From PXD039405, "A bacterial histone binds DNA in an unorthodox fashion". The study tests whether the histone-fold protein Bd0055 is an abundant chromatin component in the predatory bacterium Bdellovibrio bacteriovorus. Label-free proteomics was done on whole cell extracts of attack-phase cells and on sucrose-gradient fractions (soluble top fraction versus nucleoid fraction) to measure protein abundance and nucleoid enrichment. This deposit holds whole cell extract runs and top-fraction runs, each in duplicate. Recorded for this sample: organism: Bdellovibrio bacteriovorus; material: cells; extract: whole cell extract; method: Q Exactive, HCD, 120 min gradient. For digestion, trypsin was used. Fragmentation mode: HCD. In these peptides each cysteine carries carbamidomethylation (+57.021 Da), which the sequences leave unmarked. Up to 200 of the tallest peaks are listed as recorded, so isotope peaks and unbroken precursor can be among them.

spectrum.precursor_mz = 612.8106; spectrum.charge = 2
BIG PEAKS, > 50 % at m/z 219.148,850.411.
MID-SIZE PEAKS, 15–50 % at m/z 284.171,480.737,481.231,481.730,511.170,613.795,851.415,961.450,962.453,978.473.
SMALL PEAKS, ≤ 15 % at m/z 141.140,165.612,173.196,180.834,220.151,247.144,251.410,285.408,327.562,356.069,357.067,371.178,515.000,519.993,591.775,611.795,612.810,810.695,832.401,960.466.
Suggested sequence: FVQGDVASHHK (high, 90%)
Modifications: none
Chemical formula: C54H81N17O16
Calculated mass: 1223.6047 Da
Precursor error: +1.6 ppm
Bonds covered: 3 of 10
Protein's organism: Bdellovibrio bacteriovorus
Precursor neutral mass: 1223.607 Da
Ion assignments: [(284.171, "y2 +HK"), (850.411, "y8"), (978.473, "y9 +Q"), (247.144, "b2 +FV"), (832.401, "y8-H2O"), (960.466, "y9-H2O"), (961.450, "y9-NH3"), (480.737, "y9-H2O++"), (481.231, "y9-NH3++"), (219.148, "a2"), (612.810, "precursor++"), (220.151, "a2 13C"), (481.730, "y9-NH3++ 13C"), (851.415, "y8 13C"), (962.453, "y9-NH3 13C")]